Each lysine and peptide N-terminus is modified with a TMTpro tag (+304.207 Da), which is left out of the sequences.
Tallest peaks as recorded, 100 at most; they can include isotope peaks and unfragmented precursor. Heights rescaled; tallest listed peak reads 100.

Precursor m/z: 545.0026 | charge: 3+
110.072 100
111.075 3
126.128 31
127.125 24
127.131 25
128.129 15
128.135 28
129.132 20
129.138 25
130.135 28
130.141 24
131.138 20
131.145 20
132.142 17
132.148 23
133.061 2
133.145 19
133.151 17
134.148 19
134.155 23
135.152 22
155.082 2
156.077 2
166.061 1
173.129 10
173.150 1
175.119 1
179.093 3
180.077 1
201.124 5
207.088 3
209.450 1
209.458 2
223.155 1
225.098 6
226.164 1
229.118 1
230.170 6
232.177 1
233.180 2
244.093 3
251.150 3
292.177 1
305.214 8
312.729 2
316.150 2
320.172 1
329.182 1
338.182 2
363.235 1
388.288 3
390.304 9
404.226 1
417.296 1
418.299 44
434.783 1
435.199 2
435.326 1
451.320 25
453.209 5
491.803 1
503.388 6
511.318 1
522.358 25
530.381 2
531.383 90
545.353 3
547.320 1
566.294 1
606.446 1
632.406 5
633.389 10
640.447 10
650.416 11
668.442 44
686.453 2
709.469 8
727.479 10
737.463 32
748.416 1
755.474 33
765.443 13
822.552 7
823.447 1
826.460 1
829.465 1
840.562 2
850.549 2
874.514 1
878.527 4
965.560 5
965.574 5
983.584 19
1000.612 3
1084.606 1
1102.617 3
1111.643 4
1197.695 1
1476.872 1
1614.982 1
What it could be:
  LLHSLDQAK, 99%
Chemical formula: C61[13C]14H127N15[15N]4O20
Calculated monoisotopic mass: 1631.9856 Da
Bond coverage: 8 of 8
Precursor neutral mass: 1631.986 Da
Annotation:
ion	m/z
H immonium	110.072
H immonium M+1	111.075
tag reporter	126.128
tag reporter	127.125
tag reporter	127.131
tag reporter	128.129
tag reporter	128.135
tag reporter	129.132
tag reporter	129.138
tag reporter	130.135
tag reporter	130.141
tag reporter	131.138
tag reporter	131.145
tag reporter	132.142
tag reporter	132.148
tag reporter	133.145
tag reporter	133.151
tag reporter	134.148
tag reporter	134.155
tag reporter	135.152
internal SL-CO	173.129
internal SL	201.124
internal HS-H2O	207.088
internal LH-CO	223.155
internal HS	225.098
y1++	226.164
internal LD	229.118
internal DQ	244.093
internal LH	251.150
whole tag	305.214
internal SLD	316.150
internal LHS-H2O	320.172
internal LHS	338.182
a1	390.304
b1	418.299
b5++	434.783
y1	451.320
internal HSLD	453.209
a2	503.388
y2	522.358
b2	531.383
b7-H2O++	547.320
y3-H2O	632.406
y3-NH3	633.389
a3	640.447
y3	650.416
b3	668.442
a4	727.479
b4-H2O	737.463
y4-NH3	748.416
b4	755.474
y4	765.443
b5-H2O	850.549
y5	878.527
y6	965.560
b6-H2O	965.574
b6	983.584
y7-H2O	1084.606
y7	1102.617
b7	1111.643
y8-H2O	1197.695

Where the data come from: Species: Homo sapiens. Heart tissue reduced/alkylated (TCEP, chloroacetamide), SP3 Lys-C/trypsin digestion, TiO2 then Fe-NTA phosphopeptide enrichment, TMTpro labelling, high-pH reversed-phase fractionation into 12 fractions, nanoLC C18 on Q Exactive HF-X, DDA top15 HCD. Protein cleavage by trypsin. Instrument of acquisition: Q Exactive HF-X. Fragment peaks have been charge-reduced to 1+ wherever their charge could be determined.